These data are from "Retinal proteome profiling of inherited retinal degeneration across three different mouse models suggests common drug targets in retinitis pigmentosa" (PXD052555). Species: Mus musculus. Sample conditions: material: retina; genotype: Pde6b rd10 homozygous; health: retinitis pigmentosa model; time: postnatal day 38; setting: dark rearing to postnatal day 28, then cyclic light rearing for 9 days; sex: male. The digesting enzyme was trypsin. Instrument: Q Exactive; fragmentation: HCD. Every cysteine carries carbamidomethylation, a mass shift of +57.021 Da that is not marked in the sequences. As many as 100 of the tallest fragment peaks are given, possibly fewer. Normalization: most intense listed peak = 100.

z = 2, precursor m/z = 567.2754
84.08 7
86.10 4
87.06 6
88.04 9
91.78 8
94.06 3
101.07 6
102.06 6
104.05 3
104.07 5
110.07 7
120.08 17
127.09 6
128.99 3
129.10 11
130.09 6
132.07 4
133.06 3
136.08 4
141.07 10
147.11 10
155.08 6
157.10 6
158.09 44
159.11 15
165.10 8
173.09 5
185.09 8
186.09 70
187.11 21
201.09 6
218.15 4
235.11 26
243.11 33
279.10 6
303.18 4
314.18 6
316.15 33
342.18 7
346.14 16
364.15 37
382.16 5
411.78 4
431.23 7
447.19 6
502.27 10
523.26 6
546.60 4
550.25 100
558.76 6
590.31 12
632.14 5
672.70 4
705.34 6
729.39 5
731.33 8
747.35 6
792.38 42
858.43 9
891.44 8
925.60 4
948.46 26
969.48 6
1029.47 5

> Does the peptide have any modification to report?
No, nothing to report.

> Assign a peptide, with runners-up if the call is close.
1) NAGVSDGSEVAK: 99%

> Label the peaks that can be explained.
b2	186.09
a2	158.09
y8	792.38
b3	243.11
int(SEV)	316.15
y10	948.46
y6	590.31
y1-H2O	129.10
y1	147.11
immonium D	88.04
y9	891.44
b4	342.18
immonium K-NH3	84.08
y7	705.34
y1-NH3	130.09
a4	314.18
precursor-NH3^2	558.76
a1	87.06
immonium E	102.06
y2	218.15

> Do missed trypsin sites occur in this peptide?
It has none.

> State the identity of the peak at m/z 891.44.
The peak at m/z 891.44 comes from y9, that is, the last 9 residues (VSDGSEVAK), charge 1+.